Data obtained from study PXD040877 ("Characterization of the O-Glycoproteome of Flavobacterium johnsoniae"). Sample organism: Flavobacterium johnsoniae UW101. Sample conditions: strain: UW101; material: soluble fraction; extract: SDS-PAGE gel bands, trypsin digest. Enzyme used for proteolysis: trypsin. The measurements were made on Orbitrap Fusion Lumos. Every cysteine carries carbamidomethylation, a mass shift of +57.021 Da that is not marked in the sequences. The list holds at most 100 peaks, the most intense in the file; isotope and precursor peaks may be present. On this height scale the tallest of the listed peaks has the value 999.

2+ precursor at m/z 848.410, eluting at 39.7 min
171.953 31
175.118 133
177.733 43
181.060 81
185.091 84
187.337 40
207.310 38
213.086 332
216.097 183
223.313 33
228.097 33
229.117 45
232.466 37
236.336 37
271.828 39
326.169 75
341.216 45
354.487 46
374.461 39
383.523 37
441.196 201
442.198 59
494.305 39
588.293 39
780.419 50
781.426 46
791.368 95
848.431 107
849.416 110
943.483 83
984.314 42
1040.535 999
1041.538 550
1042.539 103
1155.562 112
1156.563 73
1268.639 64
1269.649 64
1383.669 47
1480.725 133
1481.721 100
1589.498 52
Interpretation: SQPDLDPYTYLVER, probability 0.99
Modified residues: none; Chemical formula: C76H114N18O26; Intensity explained: 77%; Backbone bonds with an ion: 8 of 13; Protein's organism: Flavobacterium johnsoniae; Neutral mass: 1694.805 Da; Peptide ends: one end was not made by the enzyme
Fragment assignments: 175.118: y1 | 185.091: int. PD-CO | 213.086: int. PD | 216.097: b2 | 229.117: int. DL | 326.169: int. PDL | 441.196: int. PDLD | 442.198: int. PDLD iso1 | 780.419: y6 | 781.426: y6 iso1 | 943.483: y7 | 1040.535: y8 | 1041.538: y8 iso1 | 1042.539: y8 iso2 | 1155.562: y9 | 1156.563: y9 iso1 | 1268.639: y10 | 1269.649: y10 iso1 | 1383.669: y11 | 1480.725: y12 | 1481.721: y12 iso1